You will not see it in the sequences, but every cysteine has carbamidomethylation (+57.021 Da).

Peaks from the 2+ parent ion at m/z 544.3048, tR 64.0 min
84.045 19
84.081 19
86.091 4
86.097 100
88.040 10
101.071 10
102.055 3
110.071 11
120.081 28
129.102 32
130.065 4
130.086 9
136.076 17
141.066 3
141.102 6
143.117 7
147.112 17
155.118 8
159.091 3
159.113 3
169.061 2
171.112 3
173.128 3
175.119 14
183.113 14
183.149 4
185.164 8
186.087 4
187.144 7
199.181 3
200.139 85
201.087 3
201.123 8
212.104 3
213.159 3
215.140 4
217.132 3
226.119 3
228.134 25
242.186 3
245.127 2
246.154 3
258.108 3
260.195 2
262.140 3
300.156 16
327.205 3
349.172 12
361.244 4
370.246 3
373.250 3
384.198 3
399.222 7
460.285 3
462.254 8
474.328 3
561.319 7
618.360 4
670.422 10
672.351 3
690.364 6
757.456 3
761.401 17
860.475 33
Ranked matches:
* NIVAEVLSDK	99%
Mods: none
Bonds covered: 8 of 9
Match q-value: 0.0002
From protein: Caspase-8 (DPMN_182807, A0A9D4DGD4)
Residues: 729-738
Order not shown by the fragments: N1-I2
Peak labels: 84.05 imm E-H2O | 84.08 imm K-NH3 | 86.10 imm L/I | 88.04 imm D | 102.06 imm E | 129.10 y1-H2O | 130.09 y1-NH3 | 143.12 internal VA-CO | 147.11 y1 | 171.11 internal VA | 173.13 internal LS-CO | 183.11 internal LS-H2O | 185.16 internal IV-CO | 200.14 a2 | 201.09 internal AE | 201.12 internal LS | 213.16 internal IV | 228.13 b2 | 262.14 y2 | 300.16 internal VAE | 327.21 b3 | 349.17 y3 | 399.22 internal VAEV | 462.25 y4 | 561.32 y5 | 672.35 y6-H2O | 690.36 y6 | 761.40 y7 | 860.48 y8

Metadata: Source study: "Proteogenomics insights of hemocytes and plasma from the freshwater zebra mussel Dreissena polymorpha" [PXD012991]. Biological source: Dreissena polymorpha. The proteins were cleaved with trypsin. The peptides were measured on Q Exactive.